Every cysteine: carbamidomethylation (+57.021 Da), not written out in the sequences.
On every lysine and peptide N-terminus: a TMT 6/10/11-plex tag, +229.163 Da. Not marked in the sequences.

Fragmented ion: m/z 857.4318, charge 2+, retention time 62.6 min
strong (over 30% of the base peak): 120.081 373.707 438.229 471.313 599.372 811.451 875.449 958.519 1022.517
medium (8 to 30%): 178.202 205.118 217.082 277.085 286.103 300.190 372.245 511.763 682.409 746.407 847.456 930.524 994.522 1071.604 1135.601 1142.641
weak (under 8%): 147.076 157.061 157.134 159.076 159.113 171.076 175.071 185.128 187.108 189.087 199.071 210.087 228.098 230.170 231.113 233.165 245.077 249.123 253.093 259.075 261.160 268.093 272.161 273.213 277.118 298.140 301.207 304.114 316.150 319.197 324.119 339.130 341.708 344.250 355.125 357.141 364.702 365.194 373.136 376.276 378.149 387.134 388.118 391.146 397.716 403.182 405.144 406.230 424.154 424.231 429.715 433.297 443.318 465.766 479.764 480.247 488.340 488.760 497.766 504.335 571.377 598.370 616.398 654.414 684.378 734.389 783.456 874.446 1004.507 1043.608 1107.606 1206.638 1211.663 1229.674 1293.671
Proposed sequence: AAVQM[Oxidation]EFLASSESV (99%)
Modifications: oxidation on M5
Calculated monoisotopic mass: 1712.8494 Da
Precursor error: -0.2 ppm
Matched intensity: 72%
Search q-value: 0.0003
Source protein: Solute carrier family 2, facilitated glucose transporter member 2 (Slc2a2, P14246)
Residues: 510-523
Protein's organism: Mus musculus
Precursor neutral mass: 1712.849 Da
Fragment ions:
ion	m/z
Imm-F	120.081
internal SS-28	147.076
internal SS-18	157.061
internal LA-28	157.134
internal AS	159.076
internal SS	175.071
internal LA	185.128
y2-18	187.108
internal SE-28	189.087
internal SE-18	199.071
y2	205.118
internal SE	217.082
cleaved tag	230.170
internal FL-28	233.165
internal EF-28	249.123
internal M[Oxidation]E-18	259.075
internal FL	261.160
internal LAS	272.161
a1	273.213
internal M[Oxidation]E	277.085
internal EF	277.118
internal SSE-18	286.103
b1	301.207
internal SSE	304.114
y3-18	316.150
a2	344.250
b2	372.245
internal QM[Oxidation]E-18	387.134
internal SSES	391.146
y4-18	403.182
internal QM[Oxidation]E	405.144
internal M[Oxidation]EF	424.154
a3	443.318
b3	471.313
a4	571.377
b4	599.372
b5-64	682.409
b5	746.407
b6-64	811.451
a6	847.456
b6	875.449
b7-64	958.519
a7	994.522
b7-18	1004.507
b7	1022.517
b8-64	1071.604
a8	1107.606
b8	1135.601
b9-64	1142.641
b9	1206.638
b10-64	1229.674
b10	1293.671

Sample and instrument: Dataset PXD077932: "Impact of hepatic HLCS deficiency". The sample analysed here came from Mus musculus. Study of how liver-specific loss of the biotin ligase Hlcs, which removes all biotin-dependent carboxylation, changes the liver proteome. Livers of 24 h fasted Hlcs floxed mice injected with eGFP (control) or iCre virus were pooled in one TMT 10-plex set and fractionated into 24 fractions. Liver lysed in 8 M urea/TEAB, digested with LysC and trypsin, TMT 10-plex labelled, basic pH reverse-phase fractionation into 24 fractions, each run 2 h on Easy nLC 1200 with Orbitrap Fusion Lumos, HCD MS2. Sample conditions: run type: fraction series; material: liver; genotype: Hlcs floxed; time: 24 h fasted; tmt mix: eGFP-injected control and iCre-injected Hlcs liver knockout; fraction: 18. Protein digestion was performed with trypsin. MS/MS on Orbitrap Fusion Lumos, fragmentation by HCD.